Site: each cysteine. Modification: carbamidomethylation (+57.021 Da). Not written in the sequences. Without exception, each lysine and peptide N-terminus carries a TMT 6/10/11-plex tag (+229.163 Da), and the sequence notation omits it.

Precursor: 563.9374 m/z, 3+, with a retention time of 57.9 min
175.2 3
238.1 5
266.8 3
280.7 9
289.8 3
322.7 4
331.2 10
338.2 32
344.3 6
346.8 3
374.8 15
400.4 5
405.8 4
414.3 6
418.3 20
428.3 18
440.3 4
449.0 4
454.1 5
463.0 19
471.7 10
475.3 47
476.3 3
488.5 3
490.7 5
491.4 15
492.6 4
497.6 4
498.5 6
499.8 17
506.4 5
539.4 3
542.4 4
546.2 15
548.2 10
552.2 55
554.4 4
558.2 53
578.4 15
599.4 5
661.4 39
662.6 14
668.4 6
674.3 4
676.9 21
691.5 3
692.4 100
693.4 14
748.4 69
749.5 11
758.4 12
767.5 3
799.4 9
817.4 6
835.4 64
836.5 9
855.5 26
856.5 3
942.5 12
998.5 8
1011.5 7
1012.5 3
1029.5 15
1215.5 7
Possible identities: {"NFSNYSSWHYR": "99%"}
Formula: C75[13C]4H105N20[15N]O21
Error: +0.3 ppm
Explained intensity: 78%
Bond coverage: 10 of 10
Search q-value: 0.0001
Precursor neutral mass: 1688.790 Da
Explained peaks: 175.2 (y1), 238.1 (y3++), 331.2 (y4++), 338.2 (y2), 344.3 (b1), 374.8 (y5++), 418.3 (y6++), 428.3 (b5++), 463.0 (b6-H2O++), 471.7 (b6++), 475.3 (y3), 476.3 (y3 M+1), 491.4 (b2), 499.8 (y7++), 506.4 (b7-H2O++), 558.2 (precursor-H2O+++), 578.4 (b3), 599.4 (b8-H2O++), 661.4 (y4), 676.9 (b9++), 692.4 (b4), 693.4 (b4 M+1), 748.4 (y5), 749.5 (y5 M+1), 758.4 (b10++), 817.4 (y6-H2O), 835.4 (y6), 836.5 (y6 M+1), 855.5 (b5), 856.5 (b5 M+1), 942.5 (b6), 998.5 (y7), 1011.5 (b7-H2O), 1029.5 (b7), 1215.5 (b8)

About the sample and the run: Taxonomy: Homo sapiens. Experimental condition: run type: fraction series; strain: Jurkat; material: cells; health: T-cell acute lymphoblastic leukemia cell line; time: 4 hours; tmt channels: vehicle (DMSO) x3, ALV1 1 µM, ALV2 1 µM; fraction: 10. Enzymatic digestion was performed using trypsin. Acquisition: CID on Orbitrap Fusion Lumos. MS2 resolution: low (0.5 m/z tolerance).